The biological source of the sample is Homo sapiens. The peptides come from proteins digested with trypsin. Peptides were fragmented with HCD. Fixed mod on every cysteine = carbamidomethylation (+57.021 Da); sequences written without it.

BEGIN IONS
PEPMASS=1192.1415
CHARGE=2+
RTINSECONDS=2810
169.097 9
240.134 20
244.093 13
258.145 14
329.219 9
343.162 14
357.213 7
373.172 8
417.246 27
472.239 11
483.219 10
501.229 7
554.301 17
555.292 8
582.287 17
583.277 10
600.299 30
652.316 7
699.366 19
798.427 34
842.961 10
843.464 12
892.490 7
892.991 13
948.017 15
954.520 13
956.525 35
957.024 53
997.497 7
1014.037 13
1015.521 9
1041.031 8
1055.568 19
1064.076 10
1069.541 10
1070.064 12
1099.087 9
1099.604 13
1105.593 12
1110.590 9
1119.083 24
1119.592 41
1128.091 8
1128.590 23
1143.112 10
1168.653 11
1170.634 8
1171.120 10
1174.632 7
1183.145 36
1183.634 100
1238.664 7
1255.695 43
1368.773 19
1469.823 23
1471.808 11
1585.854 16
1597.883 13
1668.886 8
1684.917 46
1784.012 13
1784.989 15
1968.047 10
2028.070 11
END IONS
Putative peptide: VSAVDQVSQTISLTRPFHNGVK (confidence 99%)
Mods: none; Precursor error: +1.2 ppm; Share of listed intensity explained: 83%; Source protein: Enhancer of mRNA-decapping protein 3 (EDC3, Q96F86); Observed mass: 2382.268 Da
What each peak is: 169.097 = b2-H2O; 240.134 = b3-H2O; 244.093 = int(DQ); 258.145 = b3; 329.219 = a4; 343.162 = int(VDQ); 357.213 = b4; 373.172 = int(SAVD); 417.246 = y4; 472.239 = b5; 554.301 = y5; 582.287 = b6-H2O; 583.277 = b6-NH3; 600.299 = b6; 652.316 = int(PFHNGV); 699.366 = b7; 798.427 = y7; 842.961 = y15++; 843.464 = y15++ isotope; 892.490 = y16++; 892.991 = y16++ isotope; 948.017 = y17-NH3++; 954.520 = y8; 956.525 = y17++; 957.024 = y17++ isotope; 997.497 = b10-H2O; 1014.037 = y18++; 1041.031 = b19++; 1055.568 = y9; 1069.541 = b20++; 1099.087 = y20++; 1110.590 = b11-H2O; 1119.083 = b21++; 1119.592 = b21++ isotope; 1128.590 = b11; 1168.653 = y10; 1183.145 = precursor-H2O++; 1183.634 = precursor-NH3++; 1238.664 = y11-NH3; 1255.695 = y11; 1368.773 = y12; 1469.823 = y13; 1585.854 = b15; 1597.883 = y14; 1684.917 = y15